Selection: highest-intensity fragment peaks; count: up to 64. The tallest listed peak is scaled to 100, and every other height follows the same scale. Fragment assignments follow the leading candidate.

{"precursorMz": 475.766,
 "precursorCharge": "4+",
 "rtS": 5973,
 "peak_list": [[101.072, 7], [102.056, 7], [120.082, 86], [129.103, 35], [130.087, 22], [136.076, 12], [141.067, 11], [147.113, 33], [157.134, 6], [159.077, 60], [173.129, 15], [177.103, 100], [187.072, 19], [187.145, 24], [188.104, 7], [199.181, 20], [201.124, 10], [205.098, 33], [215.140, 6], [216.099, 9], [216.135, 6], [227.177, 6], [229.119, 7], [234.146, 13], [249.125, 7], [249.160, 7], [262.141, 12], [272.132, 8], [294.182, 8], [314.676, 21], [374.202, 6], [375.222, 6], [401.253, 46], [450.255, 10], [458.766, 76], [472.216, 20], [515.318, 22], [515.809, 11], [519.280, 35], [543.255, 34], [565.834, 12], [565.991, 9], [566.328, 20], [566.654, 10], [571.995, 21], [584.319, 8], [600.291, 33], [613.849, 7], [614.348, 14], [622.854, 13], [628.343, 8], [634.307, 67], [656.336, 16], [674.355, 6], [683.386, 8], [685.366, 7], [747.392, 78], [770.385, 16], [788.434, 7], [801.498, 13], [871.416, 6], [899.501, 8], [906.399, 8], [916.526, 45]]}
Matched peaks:
m/z 147.11: y1 +K
m/z 234.15: y2 +S
m/z 801.50: y7
m/z 401.25: y7++
m/z 916.53: y8 +N(deam)
m/z 458.77: y8++
m/z 565.83: y10++ +TL
m/z 622.85: y11++ +N
m/z 572.00: y15+++
m/z 187.07: b2 +DA
m/z 472.22: b4 +ER
m/z 543.26: b5 +A
m/z 272.13: b5++
m/z 656.34: b6 +I
m/z 770.39: b7 +N
m/z 129.10: y1-H2O
m/z 130.09: y1-NH3
m/z 216.14: y2-H2O
m/z 899.50: y8-NH3
m/z 450.26: y8-NH3++
m/z 613.85: y11-H2O++
m/z 159.08: a2
m/z 628.34: a6
m/z 101.07: imm(Q)
m/z 102.06: imm(E)
Possible peptides:
* DAERAINTLN(deam)GLRLQSK (confidence 99%)
Elemental formula: C79H138N26O28
Monoisotopic mass: 1899.0174 Da
Share of listed intensity explained: 42%
Bonds covered: 9 of 16
Source protein: ELAV-like protein 1 (ELAVL1, Q15717)
Position in protein: 73-89
Organism: Homo sapiens
Neutral mass: 1899.035 Da

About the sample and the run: The sample was obtained from Homo sapiens. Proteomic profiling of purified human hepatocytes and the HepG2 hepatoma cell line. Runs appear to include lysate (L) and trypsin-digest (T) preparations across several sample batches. Experimental condition: method: Q Exactive, LC-MS/MS. Proteolysis was carried out with trypsin. Spectra were acquired by HCD fragmentation.